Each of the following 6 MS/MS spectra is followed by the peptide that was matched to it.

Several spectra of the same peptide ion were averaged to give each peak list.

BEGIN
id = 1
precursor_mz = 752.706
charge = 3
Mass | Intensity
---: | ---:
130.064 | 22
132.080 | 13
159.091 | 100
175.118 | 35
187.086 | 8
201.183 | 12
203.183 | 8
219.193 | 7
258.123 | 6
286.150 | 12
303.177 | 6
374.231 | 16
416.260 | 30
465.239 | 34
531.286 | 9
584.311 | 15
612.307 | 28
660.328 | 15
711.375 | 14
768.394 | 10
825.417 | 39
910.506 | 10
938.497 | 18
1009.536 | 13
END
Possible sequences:
* [+304.2054]-C[+57.0215]FVGGLAWATNDEDLQR	very strong
Bonds covered: 12 of 16
Protein: Glycine-rich RNA-binding protein 8 (RBG8, Q03251)
Protein positions: 8-24
Order not shown by the fragments: W8-D12
Assigned peaks: W immonium (159.091), b5 (825.417), y1 (175.118), b1 (465.239), y3 (416.260), b2 (612.307), b6 (938.497), y5 (660.328), a2 (584.311), b3 (711.375), b7 (1009.536), y2-NH3 (286.150), b4 (768.394), a6 (910.506), y4 (531.286), y2 (303.177), int. AW (258.123)

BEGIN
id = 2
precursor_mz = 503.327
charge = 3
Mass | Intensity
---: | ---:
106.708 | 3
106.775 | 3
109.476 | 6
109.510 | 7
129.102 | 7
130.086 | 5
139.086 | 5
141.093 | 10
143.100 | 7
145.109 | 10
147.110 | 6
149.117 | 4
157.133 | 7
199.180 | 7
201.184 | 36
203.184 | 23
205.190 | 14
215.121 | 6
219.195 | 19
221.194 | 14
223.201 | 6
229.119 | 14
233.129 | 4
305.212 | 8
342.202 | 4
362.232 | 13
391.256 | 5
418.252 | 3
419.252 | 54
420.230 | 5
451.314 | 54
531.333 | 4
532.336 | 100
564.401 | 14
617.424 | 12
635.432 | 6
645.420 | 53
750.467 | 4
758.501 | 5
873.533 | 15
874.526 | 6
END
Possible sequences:
* [+304.2054]-GGLLIDAIK[+304.2054]	very strong
Bonds covered: 8 of 8
Protein: Probable glutathione peroxidase 2 (GPX2, O04922)
Protein positions: 121-129
Order not shown by the fragments: none
Assigned peaks: b3 (532.336), y1 (451.314), b2 (419.252), b4 (645.420), b6 (873.533), y2 (564.401), int. ID (229.119), b1 (362.232), y3-H2O (617.424), cleaved tag (305.212), b6 iso1 (874.526), y3 (635.432), a2 (391.256), b5 (758.501), int. LID (342.202), y4 (750.467)

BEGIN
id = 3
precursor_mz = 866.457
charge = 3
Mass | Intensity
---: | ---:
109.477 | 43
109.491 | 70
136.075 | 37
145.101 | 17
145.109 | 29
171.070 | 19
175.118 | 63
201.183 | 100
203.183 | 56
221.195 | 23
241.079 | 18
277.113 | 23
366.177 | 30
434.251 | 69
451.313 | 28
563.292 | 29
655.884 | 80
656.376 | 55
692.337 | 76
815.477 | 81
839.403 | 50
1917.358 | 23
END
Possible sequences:
* [+304.2054]-EEEFVFSDIPERPVPSLFR	strong
Bonds covered: 7 of 18
Protein: Puromycin-sensitive aminopeptidase (MPA1, Q8H0S9)
Protein positions: 528-546
Order not shown by the fragments: V5-D8, I9-R12, P13-F18
Assigned peaks: y7 (815.477), y11²⁺ (655.884), b3 (692.337), b1 (434.251), y1 (175.118), y11²⁺ iso1 (656.376), b4 (839.403), b2 (563.292), int. EF (277.113)

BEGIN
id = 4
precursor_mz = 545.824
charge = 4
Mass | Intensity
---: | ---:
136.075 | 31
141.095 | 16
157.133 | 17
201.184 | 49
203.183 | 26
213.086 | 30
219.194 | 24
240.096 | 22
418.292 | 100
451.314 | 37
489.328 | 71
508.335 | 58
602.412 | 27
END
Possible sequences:
* [+304.2054]-IALTDNSIVEQALGK[+304.2054]	strong
Bonds covered: 5 of 14
Protein: Large ribosomal subunit protein uL30y (RPL7B, P60040)
Protein positions: 161-175
Order not shown by the fragments: T4-L13
Assigned peaks: b1 (418.292), b2 (489.328), y2 (508.335), y1 (451.314), b3 (602.412)

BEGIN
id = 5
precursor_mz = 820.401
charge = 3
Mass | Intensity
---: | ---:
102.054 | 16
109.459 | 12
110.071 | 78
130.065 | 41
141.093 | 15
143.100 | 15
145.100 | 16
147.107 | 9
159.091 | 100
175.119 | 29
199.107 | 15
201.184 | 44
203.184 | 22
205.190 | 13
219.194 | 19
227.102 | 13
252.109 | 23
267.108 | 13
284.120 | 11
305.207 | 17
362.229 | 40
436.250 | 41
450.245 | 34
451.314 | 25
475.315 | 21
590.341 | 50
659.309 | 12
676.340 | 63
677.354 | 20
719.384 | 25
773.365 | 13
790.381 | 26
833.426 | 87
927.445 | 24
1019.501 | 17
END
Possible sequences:
* [+304.2054]-GIDENWEAALEHNPEGFAR	very strong
Bonds covered: 11 of 18
Protein: Protein DNA-DAMAGE INDUCIBLE 1 (DDI1, Q1EBV4)
Protein positions: 180-198
Order not shown by the fragments: E7-E11, P14-E15, G16-A18
Assigned peaks: W immonium (159.091), b5 (833.426), H immonium (110.071), y6 (676.340), b3 (590.341), b1 (362.229), y4 (450.245), y1 (175.119), y7 (790.381), b4 (719.384), y8 (927.445), int. HN (252.109), b2 (475.315), y6 iso1 (677.354), cleaved tag (305.207), b6 (1019.501), E immonium (102.054), int. PE-CO (199.107), int. EH (267.108), int. PE (227.102), y7-NH3 (773.365), y6-NH3 (659.309), int. PEG (284.120)

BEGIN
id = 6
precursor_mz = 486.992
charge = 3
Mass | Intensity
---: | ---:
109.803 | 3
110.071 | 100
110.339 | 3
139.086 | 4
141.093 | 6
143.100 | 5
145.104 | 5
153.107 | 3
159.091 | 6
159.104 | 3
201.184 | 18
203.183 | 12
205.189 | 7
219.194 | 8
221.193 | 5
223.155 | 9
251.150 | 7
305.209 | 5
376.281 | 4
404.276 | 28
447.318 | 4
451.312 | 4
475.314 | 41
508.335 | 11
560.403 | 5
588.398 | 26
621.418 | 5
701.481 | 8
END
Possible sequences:
* [+304.2054]-VALLHLGK[+304.2054]	very strong
Bonds covered: 7 of 7
Protein: Adenosylhomocysteinase 1 (SAHH1, O23255)
Protein positions: 447-454
Order not shown by the fragments: none
Assigned peaks: H immonium (110.071), b2 (475.314), b1 (404.276), b3 (588.398), y2 (508.335), int. LH-CO (223.155), b4 (701.481), int. LH (251.150), a3 (560.403), y3 (621.418), cleaved tag (305.209), a2 (447.318), y1 (451.312), a1 (376.281)

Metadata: Taxon: Arabidopsis thaliana. Fragmentation = HCD.